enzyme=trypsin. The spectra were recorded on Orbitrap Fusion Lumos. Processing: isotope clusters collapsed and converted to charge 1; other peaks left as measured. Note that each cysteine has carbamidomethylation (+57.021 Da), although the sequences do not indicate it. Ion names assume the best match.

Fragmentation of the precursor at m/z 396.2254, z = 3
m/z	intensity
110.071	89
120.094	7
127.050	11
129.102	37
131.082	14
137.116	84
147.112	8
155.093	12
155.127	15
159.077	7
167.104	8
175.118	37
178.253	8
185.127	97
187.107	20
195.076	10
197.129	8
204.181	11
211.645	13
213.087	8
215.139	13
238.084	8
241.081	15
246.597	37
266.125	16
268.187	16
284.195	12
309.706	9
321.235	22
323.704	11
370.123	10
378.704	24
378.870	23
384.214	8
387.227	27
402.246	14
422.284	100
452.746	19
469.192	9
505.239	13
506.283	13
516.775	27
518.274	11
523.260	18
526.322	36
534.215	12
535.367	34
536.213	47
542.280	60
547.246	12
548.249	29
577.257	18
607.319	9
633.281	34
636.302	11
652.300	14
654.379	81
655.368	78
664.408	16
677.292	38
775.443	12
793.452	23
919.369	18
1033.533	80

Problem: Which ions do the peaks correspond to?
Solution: y1 = 185.13; y2 = 321.24; y3 = 422.28; y3++ = 211.65; y4 = 535.37; y4++ = 268.19; y5 = 664.41; y6 = 793.45; b4 = 523.26; b5 = 652.30; y5-H2O++ = 323.70; y6-H2O = 775.44; y7-H2O++ = 452.75; y8-NH3 = 1033.53; y8-H2O++ = 516.78

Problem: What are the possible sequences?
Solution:
1. K(+8.01)QEEELTK(+8.01)R(+10.01) - confident

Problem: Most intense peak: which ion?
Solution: That's y3 at m/z 422.284, in other words the last 3 residues (TKR), charge 1+.